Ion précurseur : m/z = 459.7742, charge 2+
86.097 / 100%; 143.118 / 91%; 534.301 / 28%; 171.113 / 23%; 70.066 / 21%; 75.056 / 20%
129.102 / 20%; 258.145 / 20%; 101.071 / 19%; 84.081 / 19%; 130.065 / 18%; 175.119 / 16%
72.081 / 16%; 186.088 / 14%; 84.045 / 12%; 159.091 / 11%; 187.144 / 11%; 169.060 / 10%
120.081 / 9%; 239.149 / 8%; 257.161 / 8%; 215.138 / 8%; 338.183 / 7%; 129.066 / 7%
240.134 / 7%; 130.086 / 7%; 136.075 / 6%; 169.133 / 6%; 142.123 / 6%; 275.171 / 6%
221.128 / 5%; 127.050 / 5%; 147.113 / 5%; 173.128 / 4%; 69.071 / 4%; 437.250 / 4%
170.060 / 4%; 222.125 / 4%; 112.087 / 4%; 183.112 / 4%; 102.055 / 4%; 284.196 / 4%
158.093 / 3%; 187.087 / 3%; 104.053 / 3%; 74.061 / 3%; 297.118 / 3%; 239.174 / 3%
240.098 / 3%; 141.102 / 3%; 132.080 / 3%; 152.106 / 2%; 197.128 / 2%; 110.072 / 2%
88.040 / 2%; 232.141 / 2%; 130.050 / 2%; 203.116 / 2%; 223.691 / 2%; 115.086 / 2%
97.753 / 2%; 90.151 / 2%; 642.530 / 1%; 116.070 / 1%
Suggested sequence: GILTPVYR
Confidence: 98%
Could also be: nothing close
PTMs: none
Formula: C43H71N11O11
Precursor error: +0.4 ppm
Cleavages seen: 6 of 7
Source protein: Acyltransferase family protein (BG04_1263, A0A0B6AED1)
Measured neutral mass: 917.534 Da
Peak labels: 70.066 (imm. P) | 72.081 (imm. V) | 74.061 (imm. T) | 86.097 (imm. L/I) | 112.087 (imm. R-NH3) | 136.075 (imm. Y) | 143.118 (a2) | 158.093 (y1-NH3) | 169.133 (int PV-CO) | 171.113 (b2) | 175.119 (y1) | 187.144 (int LT-CO) | 197.128 (int PV) | 215.138 (int LT) | 284.196 (b3) | 338.183 (y2) | 437.250 (y3) | 534.301 (y4)

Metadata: Material from Priestia megaterium NBRC 15308 = ATCC 14581 was analysed. Recorded for this sample: strain: NBRC 15308 (ATCC 14581). The protein sample was treated with trypsin for digestion. Spectra from Q Exactive.